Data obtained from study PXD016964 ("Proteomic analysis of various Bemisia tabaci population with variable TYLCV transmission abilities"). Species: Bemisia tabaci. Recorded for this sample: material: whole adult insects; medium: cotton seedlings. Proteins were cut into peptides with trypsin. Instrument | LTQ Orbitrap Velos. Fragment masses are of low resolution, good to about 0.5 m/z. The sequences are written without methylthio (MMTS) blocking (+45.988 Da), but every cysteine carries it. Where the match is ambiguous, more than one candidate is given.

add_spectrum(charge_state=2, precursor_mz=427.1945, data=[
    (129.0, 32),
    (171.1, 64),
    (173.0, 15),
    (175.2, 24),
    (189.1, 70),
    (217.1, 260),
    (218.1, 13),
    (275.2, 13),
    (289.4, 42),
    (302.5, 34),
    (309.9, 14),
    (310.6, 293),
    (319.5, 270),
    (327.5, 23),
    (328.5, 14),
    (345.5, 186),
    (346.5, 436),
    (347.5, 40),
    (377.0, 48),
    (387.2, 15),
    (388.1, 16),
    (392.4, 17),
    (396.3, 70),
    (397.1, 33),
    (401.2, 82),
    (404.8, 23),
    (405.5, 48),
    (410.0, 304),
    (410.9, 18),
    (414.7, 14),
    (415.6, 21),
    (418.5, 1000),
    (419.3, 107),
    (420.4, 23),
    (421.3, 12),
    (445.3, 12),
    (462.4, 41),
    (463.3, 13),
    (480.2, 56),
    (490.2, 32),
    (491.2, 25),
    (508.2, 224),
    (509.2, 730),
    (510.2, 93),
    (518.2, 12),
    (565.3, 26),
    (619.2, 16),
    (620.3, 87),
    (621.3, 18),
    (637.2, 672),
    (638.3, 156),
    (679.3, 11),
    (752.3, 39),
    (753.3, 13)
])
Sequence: TDQYGNR, almost certain
PTMs: none | Calculated mass: 852.3726 Da | Mass error: +2.2 ppm | Matched intensity: 63% | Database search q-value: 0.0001 | Protein: Troponin T (BEMITA_LOCUS5812, A0A9P0A8Z1) | Residues: 277-283 | Measured neutral mass: 852.374 Da | Residues the ladder does not order: none
Matched peaks:
y(1) 175.2
y(4) 509.2
y(5) 637.2
y(5)(2+) 319.5
y(6) 752.3
b(2) 217.1
b(4) 508.2
b(5) 565.3
b(6) 679.3
y(5)-17 620.3
b(4)-18 490.2
a(2) 189.1
a(4) 480.2
precursor-18(2+) 418.5
y(4) M+1 510.2
y(5)-17 M+1 621.3
y(5) M+1 638.3
y(6) M+1 753.3